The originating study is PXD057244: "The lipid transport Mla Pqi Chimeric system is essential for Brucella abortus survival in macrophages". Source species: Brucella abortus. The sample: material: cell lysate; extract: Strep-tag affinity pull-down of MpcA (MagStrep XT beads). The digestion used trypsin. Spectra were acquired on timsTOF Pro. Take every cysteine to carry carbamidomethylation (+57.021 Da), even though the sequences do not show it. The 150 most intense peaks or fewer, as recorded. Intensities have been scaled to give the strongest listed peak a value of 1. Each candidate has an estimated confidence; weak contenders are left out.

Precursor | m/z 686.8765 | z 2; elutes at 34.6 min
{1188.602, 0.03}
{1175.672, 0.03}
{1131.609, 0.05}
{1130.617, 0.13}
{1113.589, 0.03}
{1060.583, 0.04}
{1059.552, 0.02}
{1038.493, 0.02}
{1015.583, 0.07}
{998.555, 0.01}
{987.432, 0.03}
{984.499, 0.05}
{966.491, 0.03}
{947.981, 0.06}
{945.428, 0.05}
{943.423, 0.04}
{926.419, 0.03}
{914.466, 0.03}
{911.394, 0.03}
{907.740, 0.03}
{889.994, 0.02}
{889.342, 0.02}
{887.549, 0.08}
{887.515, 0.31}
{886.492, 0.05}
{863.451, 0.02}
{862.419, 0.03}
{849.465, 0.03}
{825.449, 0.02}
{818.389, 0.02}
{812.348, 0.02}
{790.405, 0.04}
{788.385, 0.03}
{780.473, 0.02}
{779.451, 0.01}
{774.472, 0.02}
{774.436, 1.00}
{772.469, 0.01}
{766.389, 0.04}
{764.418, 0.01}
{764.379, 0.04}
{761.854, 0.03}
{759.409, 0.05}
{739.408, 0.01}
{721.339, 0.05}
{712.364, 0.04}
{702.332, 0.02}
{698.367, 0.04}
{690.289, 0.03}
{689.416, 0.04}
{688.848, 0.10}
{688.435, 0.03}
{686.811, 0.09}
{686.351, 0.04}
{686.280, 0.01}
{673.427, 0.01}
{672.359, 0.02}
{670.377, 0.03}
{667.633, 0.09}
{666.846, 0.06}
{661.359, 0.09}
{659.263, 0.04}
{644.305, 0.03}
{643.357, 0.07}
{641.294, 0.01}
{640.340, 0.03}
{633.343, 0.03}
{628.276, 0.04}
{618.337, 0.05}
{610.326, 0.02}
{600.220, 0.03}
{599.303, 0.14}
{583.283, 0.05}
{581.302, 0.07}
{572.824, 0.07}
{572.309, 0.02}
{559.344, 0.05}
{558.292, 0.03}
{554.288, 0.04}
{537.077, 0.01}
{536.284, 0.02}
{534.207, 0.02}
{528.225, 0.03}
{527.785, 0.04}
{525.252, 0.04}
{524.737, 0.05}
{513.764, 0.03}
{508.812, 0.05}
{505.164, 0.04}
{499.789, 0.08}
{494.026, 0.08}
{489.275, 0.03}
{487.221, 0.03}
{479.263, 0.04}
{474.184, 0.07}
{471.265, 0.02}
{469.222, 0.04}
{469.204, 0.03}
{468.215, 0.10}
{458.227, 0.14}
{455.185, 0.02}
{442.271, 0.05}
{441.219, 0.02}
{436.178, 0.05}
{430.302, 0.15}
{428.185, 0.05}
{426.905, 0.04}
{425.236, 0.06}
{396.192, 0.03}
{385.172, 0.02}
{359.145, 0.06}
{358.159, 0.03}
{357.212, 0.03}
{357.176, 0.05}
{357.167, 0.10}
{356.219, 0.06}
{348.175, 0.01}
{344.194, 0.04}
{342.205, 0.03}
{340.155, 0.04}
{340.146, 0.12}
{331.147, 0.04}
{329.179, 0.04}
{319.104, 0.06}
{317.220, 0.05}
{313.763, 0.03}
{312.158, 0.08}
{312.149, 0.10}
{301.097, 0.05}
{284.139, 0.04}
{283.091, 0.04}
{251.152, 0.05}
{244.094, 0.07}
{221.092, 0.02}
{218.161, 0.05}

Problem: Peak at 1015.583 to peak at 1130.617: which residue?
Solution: Delta = 115.034; match: aspartate (D) (residue mass 115.027).

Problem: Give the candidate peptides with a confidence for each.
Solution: ELDQLSQELVAK
Reliability: good
Competing matches: none close

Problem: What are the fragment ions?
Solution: y3+ at 317.220, QLS internal at 329.179, b3-H2O+ at 340.146, LDQ internal at 357.176, b3+ at 358.159, y4+ at 430.302, LSQE internal at 458.227, b4-H2O+ at 468.215, b4-H2O+ iso1 at 469.222, y9-NH3++ at 499.789, y5+ at 559.344, b5-H2O+ at 581.302, b5+ at 599.303, y6-NH3+ at 670.377, y7+ at 774.436, y8+ at 887.515, b8-NH3+ at 926.419, b8+ at 943.423, y9-NH3+ at 998.555, y9+ at 1015.583, b9-H2O+ at 1038.493, y10-NH3+ at 1113.589, y10+ at 1130.617

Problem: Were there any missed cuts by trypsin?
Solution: None present.